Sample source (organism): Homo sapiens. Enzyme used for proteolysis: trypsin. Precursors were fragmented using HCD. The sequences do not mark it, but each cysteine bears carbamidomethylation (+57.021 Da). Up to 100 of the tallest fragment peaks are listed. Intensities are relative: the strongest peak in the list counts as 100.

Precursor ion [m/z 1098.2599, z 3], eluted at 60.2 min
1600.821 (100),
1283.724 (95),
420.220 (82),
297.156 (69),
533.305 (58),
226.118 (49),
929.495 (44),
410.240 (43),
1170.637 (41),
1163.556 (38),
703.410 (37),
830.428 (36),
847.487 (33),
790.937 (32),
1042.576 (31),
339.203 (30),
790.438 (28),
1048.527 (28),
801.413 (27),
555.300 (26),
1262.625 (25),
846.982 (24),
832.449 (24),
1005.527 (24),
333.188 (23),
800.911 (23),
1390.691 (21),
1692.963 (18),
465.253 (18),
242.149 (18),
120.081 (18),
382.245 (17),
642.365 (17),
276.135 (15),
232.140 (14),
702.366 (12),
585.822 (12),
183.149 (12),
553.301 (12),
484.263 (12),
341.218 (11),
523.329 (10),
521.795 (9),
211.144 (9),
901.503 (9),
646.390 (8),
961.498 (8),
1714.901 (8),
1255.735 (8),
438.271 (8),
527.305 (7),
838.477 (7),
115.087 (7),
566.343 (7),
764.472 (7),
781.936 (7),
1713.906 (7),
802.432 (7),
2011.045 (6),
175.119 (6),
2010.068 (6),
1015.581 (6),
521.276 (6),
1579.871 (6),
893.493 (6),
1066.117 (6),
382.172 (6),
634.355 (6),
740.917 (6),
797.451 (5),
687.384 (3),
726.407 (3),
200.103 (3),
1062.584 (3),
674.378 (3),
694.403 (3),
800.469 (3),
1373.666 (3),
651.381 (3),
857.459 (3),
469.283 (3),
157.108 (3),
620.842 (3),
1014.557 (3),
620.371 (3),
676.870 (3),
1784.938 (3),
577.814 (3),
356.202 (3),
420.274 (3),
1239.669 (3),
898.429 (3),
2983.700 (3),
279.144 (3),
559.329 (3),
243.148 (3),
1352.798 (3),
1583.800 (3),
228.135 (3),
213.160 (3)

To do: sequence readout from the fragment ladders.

Precursor m/z 1098.2599 at 3+ works out to 3291.758 Da neutral mass.

y-ion ladder, read starting at the C-terminus, from H2O plus a proton (19.018):
y1 175.119: +156.101 = R
y2 232.140: +57.021 = G
y3 333.188: +101.048 = T
y4 420.220: +87.032 = S
y5 533.305: +113.085 = L/I
y6 646.390: +113.085 = L/I
y7 703.410: +57.020 = G
y8 832.449: +129.039 = E
y9 961.498: +129.049 = E
y10 1048.527: +87.029 = S
y11 1163.556: +115.029 = D
y12 1262.625: +99.069 = V
y13 1390.691: +128.066 = Q
y15 1600.821: +210.130 = a gap that may be L/I + P (this step gives no order)
y16 1713.906: +113.085 = L/I
y17 1784.938: +71.032 = A
y19 2010.068: +225.130 = a gap that may be K + P, or P + Q (this step gives no order)
Final y -> MH+: 1282.70 = an unread stretch

b series, N-terminal residue first, counted from a proton (1.007):
b? 356.202: +355.195 = an unread stretch
b? 484.263: +128.061 = a gap that may be Q, or A + G (this step gives no order)
b? 555.300: +71.037 = A
b? 702.366: +147.066 = F
b? 830.428: +128.062 = Q
b? 929.495: +99.067 = V
b? 1042.576: +113.081 = L/I
b? 1170.637: +128.061 = Q
b? 1283.724: +113.087 = L/I
b? 1579.871: +296.147 = an unread stretch
b? 1692.963: +113.092 = L/I

Together the steps give <gap 355.195><gap 128.061>AFQVLQL<gap 225.130>AL<gap 210.130>QVDSEEGLLSTGR, with each open stretch written as its mass. Leu and Ile weigh the same, so both are written L.

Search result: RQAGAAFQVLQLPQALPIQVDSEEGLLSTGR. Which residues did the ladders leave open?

RQA accounts for the 355.195 gap (calc. 355.197).
GA accounts for the 128.061 gap (calc. 128.059).
PQ accounts for the 225.130 gap (calc. 225.111).
PI accounts for the 210.130 gap (calc. 210.137).
The whole peptide comes to 3291.758 Da, against 3291.758 measured.

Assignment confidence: 99%
What each peak is: 1600.82 [y15], 1283.72 [b12], 420.22 [y4], 297.16 [internal PQA], 533.31 [y5], 226.12 [internal PQ], 929.50 [b9], 410.24 [internal LPQA], 1170.64 [b11], 1163.56 [y11], 703.41 [y7], 830.43 [b8], 847.49 [b16++ isotope], 790.94 [b15++ isotope], 1042.58 [b10], 339.20 [internal QLP], 790.44 [b15++], 1048.53 [y10], 801.41 [y15++ isotope], 555.30 [b6], 1262.63 [y12], 846.98 [b16++], 832.45 [y8], 1005.53 [y19++], 333.19 [y3], 800.91 [y15++], 1390.69 [y13], 1692.96 [b16], 465.25 [b9++], 242.15 [internal LQ], 120.08 [immonium F], 642.37 [b12++], 276.14 [internal FQ], 232.14 [y2], 702.37 [b7], 585.82 [b11++], 183.15 [internal LP-CO], 553.30 [internal PIQVD], 484.26 [b5], 341.22 [internal QVL], 521.80 [b10++], 211.14 [internal LP], 901.50 [a9], 646.39 [y6], 961.50 [y9], 1714.90 [y16 isotope], 1255.74 [a12], 438.27 [internal PIQV], 527.31 [a6], 1713.91 [y16], 802.43 [a8], 175.12 [y1], 2010.07 [y19], 1579.87 [b15], 200.10 [internal QA], 674.38 [a7], 1373.67 [y13-NH3], 857.46 [y16++], 157.11 [y1-H2O], 1784.94 [y17], 356.20 [b3], 1583.80 [y15-NH3], 228.14 [internal QV], 213.16 [internal VL]